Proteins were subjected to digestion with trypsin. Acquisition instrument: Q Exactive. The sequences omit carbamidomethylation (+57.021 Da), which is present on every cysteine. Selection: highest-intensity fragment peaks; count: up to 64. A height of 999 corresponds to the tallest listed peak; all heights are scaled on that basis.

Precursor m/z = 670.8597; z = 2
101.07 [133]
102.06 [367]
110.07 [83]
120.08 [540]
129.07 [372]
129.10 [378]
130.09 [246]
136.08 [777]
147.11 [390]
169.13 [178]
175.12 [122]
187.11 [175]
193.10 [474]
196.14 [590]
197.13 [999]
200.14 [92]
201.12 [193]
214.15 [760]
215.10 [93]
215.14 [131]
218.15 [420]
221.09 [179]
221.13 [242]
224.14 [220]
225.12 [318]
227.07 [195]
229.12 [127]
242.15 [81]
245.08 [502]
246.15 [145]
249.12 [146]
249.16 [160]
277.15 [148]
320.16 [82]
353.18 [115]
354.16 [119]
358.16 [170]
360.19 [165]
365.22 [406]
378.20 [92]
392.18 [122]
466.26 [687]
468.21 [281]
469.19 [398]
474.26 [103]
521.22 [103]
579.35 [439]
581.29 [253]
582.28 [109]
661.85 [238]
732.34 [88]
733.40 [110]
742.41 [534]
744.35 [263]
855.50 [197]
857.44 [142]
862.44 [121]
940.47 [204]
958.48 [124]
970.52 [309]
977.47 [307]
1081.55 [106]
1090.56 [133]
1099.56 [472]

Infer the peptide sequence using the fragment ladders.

Neutral mass 1339.705 Da (precursor m/z 670.8597, 2+).

In the y series, reading runs from the C-terminus and begins at water plus a proton (19.018):
y1 147.11: +128.09 = K
y2 218.15: +71.04 = A
y3 365.22: +147.07 = F
y4 466.26: +101.04 = T
y5 579.35: +113.09 = L/I
y6 742.41: +163.06 = Y
y7 855.50: +113.09 = L/I
y8 970.52: +115.02 = D
y9 1099.56: +129.04 = E
From the final y ion to the full peptide (MH+): 241.15 = a gap consistent with L/I + Q

The steps fix [241.15]EDLYLTFAK, where a mass stands for residues that they leave open. Each L may be isoleucine.

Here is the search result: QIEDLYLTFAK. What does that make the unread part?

QI accounts for the 241.15 gap (calc. 241.143).
Total: 1339.702 Da calculated, 1339.705 Da from the precursor.

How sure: 0.99
Marked peaks:
a(1)	101.07
E immonium	102.06
F immonium	120.08
y(1)-H2O	129.10
y(1)-NH3	130.09
Y immonium	136.08
y(1)	147.11
internal LT-H2O	197.13
y(2)-H2O	200.14
y(2)-NH3	201.12
a(2)	214.15
internal LT	215.14
y(2)	218.15
internal TF-CO	221.13
b(2)-H2O	224.14
b(2)-NH3	225.12
internal ED-H2O	227.07
internal DL	229.12
b(2)	242.15
internal ED	245.08
internal TF	249.12
internal LY-CO	249.16
internal LY	277.15
internal TFA	320.16
b(3)-H2O	353.18
b(3)-NH3	354.16
internal IED	358.16
internal YLT-H2O	360.19
y(3)	365.22
internal YLT	378.20
internal DLY	392.18
y(4)	466.26
b(4)-H2O	468.21
b(4)-NH3	469.19
internal EDLY	521.22
y(5)	579.35
b(5)-H2O	581.29
b(5)-NH3	582.28
parent-H2O++	661.85
y(6)	742.41
b(6)-H2O	744.35
y(7)	855.50
b(7)-H2O	857.44
b(8)-H2O	958.48
y(8)	970.52
y(9)-H2O	1081.55
y(9)	1099.56
Apparently also in the isolation window: GYLDVEDEIDEMKVEAR, charge 3, m/z 670.98; its peaks: y(1) 175.12, b(2) 221.09, y(2) 246.15, y(4) 474.26, y(6) 733.40, y(7) 862.44, y(8) 977.47, y(9) 1090.56